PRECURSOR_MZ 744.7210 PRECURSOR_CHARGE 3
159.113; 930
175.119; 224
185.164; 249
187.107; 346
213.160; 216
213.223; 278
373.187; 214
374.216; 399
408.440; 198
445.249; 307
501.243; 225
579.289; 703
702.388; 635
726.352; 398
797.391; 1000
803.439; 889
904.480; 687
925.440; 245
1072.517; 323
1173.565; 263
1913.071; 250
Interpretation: VIQC[+57.0215]IVFDPAGQTTGSLAGAAR (0.90)
PTMs: carbamidomethylation on C4
Elemental formula: C96H158N28O31S
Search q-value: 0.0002
Source protein: Septum formation-related domain-containing protein (F6W70_09430, A0AAD3X7P6)
Location: 150-171
Measured neutral mass: 2231.141 Da
Order not shown by the fragments: V1-I2, Q3-C4, I5-Q12, G15-L17, G19-A21
Explained peaks: {"175.119": "y1", "185.164": "a2", "213.160": "b2", "373.187": "int. C[+57.0215]IV", "374.216": "y4", "445.249": "y5", "501.243": "b4", "702.388": "y8", "803.439": "y9", "904.480": "y10", "1072.517": "y12-NH3"}

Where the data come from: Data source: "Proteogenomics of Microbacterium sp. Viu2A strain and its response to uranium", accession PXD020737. The sample was taken from Microbacterium sp. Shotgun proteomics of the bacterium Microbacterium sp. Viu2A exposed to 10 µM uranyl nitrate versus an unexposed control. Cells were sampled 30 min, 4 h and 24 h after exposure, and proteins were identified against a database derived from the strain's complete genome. Experimental condition: strain: Viu2A. Peptides were generated by digestion with trypsin. Acquisition instrument: Q Exactive HF.